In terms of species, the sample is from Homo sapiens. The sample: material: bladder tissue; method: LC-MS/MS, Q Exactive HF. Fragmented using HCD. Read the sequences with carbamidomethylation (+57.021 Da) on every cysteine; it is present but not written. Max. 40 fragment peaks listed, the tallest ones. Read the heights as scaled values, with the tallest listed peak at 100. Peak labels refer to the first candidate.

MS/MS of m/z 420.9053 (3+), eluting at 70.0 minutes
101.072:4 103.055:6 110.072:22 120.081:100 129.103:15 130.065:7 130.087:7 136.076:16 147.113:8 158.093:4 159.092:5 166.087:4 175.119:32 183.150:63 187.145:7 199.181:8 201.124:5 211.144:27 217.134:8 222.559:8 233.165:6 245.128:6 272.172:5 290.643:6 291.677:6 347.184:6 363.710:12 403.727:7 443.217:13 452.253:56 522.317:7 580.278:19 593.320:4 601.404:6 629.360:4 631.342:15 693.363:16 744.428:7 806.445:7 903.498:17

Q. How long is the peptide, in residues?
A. 10 amino acid residues.

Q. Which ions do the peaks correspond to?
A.
175.119 → y1
443.217 → y3
580.278 → y4
290.643 → y4++
693.363 → y5
347.184 → y5++
806.445 → y6
403.727 → y6++
903.498 → y7
452.253 → y7++
245.128 → b2
158.093 → y1-NH3
217.134 → a2
183.150 → internal PI-CO
211.144 → internal PI
110.072 → imm H
120.081 → imm F

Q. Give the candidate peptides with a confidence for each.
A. FPIPLLHMHR
Probability correct: 99%

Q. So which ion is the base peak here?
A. The ion observed at m/z 120.081 is imm F. It represents the immonium ion of phenylalanine.

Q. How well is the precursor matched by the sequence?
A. The m/z should be 420.9060 in theory, so the error is -1.6 ppm.

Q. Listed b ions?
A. b2.

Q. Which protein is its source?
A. Germinal-center associated nuclear protein (MCM3AP, O60318), residues 1822 to 1831.